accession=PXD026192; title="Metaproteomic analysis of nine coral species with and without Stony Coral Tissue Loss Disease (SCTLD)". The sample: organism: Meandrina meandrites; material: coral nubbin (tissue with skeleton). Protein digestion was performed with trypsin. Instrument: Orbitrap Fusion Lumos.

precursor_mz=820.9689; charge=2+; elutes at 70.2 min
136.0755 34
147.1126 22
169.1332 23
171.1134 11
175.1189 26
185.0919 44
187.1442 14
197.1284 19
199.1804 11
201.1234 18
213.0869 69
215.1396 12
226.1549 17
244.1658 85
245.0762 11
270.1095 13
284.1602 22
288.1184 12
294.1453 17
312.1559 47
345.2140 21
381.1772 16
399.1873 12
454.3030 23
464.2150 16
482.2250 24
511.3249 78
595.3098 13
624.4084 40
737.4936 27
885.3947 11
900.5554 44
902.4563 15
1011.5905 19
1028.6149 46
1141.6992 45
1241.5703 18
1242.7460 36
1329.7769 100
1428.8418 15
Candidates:
#1 DPVSTLQYLLGPLPK: high, 99%
Precursor mass error: +2.9 ppm | Explained intensity: 85% | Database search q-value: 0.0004 | Measured neutral mass: 1639.923 Da | Stretches of unproven order: D1-P2, P12-L13
Peak labels: {"imm. Y": 136.08, "y(1)": 147.11, "int. PV-CO": 169.13, "int. LG": 171.11, "a(2)": 185.09, "int. TL-CO": 187.14, "int. PV": 197.13, "b(2)": 213.09, "int. TL": 215.14, "y(2)-H2O": 226.15, "y(2)": 244.17, "a(3)": 284.16, "b(3)-H2O": 294.15, "b(3)": 312.16, "b(4)-H2O": 381.18, "b(4)": 399.19, "y(4)": 454.30, "b(5)-H2O": 482.23, "y(5)": 511.32, "b(6)-H2O": 595.31, "y(6)": 624.41, "y(7)": 737.49, "y(8)": 900.56, "y(9)-NH3": 1011.59, "y(9)": 1028.61, "y(10)": 1141.70, "y(11)": 1242.75, "y(12)": 1329.78, "y(13)": 1428.84}